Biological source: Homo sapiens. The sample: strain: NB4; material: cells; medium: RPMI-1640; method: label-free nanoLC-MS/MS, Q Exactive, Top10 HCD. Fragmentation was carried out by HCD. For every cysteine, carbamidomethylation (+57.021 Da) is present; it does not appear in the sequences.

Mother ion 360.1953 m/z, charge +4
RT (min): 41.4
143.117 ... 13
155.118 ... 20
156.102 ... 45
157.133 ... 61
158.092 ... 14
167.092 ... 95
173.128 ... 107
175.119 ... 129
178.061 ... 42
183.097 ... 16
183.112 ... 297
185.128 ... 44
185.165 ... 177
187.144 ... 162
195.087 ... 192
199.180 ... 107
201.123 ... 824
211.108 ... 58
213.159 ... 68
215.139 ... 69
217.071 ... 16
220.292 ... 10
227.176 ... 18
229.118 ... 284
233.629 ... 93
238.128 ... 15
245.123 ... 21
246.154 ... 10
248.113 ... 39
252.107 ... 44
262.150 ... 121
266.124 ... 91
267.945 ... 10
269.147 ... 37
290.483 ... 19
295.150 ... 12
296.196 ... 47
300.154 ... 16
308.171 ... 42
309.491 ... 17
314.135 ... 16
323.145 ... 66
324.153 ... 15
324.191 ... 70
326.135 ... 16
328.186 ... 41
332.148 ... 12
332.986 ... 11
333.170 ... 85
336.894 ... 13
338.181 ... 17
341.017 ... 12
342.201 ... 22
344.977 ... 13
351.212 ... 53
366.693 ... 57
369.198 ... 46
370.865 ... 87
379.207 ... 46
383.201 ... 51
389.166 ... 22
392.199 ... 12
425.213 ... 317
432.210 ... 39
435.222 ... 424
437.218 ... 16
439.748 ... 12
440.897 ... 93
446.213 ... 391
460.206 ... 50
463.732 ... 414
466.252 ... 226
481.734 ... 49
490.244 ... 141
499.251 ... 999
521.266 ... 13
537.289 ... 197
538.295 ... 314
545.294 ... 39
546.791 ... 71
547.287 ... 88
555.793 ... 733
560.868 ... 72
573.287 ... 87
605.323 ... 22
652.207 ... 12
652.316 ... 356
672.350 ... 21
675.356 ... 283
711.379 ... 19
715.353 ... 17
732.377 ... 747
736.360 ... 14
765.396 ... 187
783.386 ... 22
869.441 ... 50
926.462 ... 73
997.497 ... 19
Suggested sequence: VEVLAGHGHLYSR
How sure: confident
Modifications: none
Calculated mass: 1436.7524 Da
Mass error: -0.2 ppm
Share of listed intensity explained: 69%
Bonds covered: 11 of 12
From protein: Fatty acid synthase (FASN, P49327)
Observed mass: 1436.752 Da
Order taken from the database: V1-E2
Peak identities: y1 +R (175.12) | y2 +S (262.15) | y3 +Y (425.21) | y4 +L (538.30) | y5 +H (675.36) | y5^2 (338.18) | y6 +G (732.38) | y6^2 (366.69) | y7 +H (869.44) | y7^2 (435.22) | y7^3 (290.48) | y8 +G (926.46) | y8^2 (463.73) | y8^3 (309.49) | y9 +A (997.50) | y9^2 (499.25) | y9^3 (333.17) | y10^2 +L (555.79) | y10^3 (370.87) | y11^2 +V (605.32) | b2 +VE (229.12) | b3 +V (328.19) | y1-NH3 (158.09) | y2-NH3 (245.12) | y4-NH3 (521.27) | y6-NH3 (715.35) | y9-H2O^2 (490.24) | y10-H2O^2 (546.79) | b2-H2O (211.11) | a2 (201.12) | int(LA-CO) (157.13) | int(GH-CO) (167.09) | int(LA) (185.13) | int(VL-CO) (185.17) | int(GH) (195.09) | int(VL) (213.16) | int(GHG) (252.11) | int(AGH) (266.12) | int(GHL) (308.17) | int(AGHG) (323.15) | int(EVL-H2O) (324.19) | int(HGH) (332.15) | int(EVL) (342.20) | int(LAGH) (379.21) | int(GHGH) (389.17) | y10-H2O^2+i (547.29)